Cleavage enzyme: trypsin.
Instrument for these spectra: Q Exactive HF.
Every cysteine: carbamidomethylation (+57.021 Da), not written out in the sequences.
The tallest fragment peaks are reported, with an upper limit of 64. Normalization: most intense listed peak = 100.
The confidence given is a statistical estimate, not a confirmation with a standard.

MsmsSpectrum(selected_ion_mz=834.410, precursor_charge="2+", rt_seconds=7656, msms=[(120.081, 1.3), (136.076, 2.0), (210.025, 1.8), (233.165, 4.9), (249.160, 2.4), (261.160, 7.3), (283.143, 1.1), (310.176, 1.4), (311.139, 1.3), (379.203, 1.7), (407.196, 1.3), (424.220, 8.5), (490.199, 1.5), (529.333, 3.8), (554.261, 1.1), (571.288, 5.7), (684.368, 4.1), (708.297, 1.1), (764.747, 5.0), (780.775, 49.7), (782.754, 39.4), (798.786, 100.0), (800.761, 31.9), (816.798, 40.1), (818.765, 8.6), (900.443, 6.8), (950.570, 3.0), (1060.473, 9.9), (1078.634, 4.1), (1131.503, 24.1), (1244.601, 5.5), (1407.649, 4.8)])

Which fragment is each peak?
ion	m/z
y2 +YK	310.176
y4 +FN	571.288
y5 +L	684.368
y7 +SE	900.443
y8 +C	1060.473
y9 +A	1131.503
y11 +YI	1407.649
b2 +IF	261.160
b3 +Y	424.220
b10	1244.601
y3-NH3	407.196
y4-NH3	554.261
a2	233.165
imm(F)	120.081
imm(Y)	136.076

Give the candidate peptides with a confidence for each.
{"IFYIACSELFNYK": "99%"}

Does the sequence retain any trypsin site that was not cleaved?
No site was missed.

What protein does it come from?
Uncharacterized protein (CHLRE_09g398700v5, A0A2K3DCZ6), residues 342 to 354.